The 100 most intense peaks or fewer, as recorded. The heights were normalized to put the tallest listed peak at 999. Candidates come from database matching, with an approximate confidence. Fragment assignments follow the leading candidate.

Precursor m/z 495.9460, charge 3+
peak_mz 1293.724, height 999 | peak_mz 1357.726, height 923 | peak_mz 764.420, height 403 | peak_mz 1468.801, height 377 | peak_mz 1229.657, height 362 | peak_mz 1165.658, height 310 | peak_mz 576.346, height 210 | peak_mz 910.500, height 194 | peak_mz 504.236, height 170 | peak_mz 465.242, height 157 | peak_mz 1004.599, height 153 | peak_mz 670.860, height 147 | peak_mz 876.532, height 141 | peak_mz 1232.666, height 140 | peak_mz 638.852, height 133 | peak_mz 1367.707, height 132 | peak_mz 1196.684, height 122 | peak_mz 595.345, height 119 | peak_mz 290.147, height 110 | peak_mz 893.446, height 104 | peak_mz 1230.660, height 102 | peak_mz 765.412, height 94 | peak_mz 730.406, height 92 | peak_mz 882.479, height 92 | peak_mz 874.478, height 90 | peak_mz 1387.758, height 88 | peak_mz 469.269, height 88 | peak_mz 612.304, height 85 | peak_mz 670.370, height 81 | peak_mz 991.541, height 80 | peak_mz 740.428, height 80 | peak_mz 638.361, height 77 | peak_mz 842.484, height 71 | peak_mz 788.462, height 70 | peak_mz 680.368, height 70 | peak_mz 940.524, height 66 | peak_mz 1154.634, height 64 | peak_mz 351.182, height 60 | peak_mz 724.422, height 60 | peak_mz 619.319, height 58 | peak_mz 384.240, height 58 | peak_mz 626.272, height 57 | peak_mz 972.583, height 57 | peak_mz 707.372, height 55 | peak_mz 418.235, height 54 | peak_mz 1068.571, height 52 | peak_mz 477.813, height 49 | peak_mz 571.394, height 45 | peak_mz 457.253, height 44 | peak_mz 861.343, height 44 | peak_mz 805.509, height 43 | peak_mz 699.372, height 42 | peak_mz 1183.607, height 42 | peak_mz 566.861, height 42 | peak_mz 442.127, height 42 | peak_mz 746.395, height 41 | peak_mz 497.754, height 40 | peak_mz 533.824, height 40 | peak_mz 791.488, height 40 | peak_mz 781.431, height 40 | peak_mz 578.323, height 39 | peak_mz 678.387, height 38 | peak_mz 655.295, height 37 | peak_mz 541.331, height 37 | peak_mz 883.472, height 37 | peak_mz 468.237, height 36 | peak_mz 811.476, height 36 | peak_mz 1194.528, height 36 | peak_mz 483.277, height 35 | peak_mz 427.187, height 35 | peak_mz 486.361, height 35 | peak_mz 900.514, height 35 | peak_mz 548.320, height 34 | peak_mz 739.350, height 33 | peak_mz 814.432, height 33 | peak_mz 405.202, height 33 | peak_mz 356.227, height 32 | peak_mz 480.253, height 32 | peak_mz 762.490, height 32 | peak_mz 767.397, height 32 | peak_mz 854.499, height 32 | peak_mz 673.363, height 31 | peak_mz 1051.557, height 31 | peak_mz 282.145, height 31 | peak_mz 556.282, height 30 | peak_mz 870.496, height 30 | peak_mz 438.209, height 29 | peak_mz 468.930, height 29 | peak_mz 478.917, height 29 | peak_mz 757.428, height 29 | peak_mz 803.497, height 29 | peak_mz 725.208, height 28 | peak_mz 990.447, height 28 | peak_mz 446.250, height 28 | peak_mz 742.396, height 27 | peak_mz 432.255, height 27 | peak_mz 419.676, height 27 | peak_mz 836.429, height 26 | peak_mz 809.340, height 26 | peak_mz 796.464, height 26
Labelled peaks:
1293.724: b_11-H2O+
1357.726: y_11+
1229.657: y_10+
1165.658: y_10-CH4SO+
910.500: y_8-CH4SO+
504.236: y_4+
670.860: y_11-NH3++
1196.684: b_10+
290.147: y_2+
1230.660: y_10+ M+1
730.406: y_6+
670.370: y_11-H2O++
541.331: b_9++
483.277: b_8-NH3++
356.227: b_3+
Putative peptide: KQVRPM[Oxidation]LLVDDR
Confidence in the match: low, 45%
Next best: something else (low, 55%)

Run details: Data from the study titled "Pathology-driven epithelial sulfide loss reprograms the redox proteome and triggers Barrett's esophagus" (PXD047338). Organism: Homo sapiens. Proteolytic enzyme: trypsin. Spectra from timsTOF Pro 2.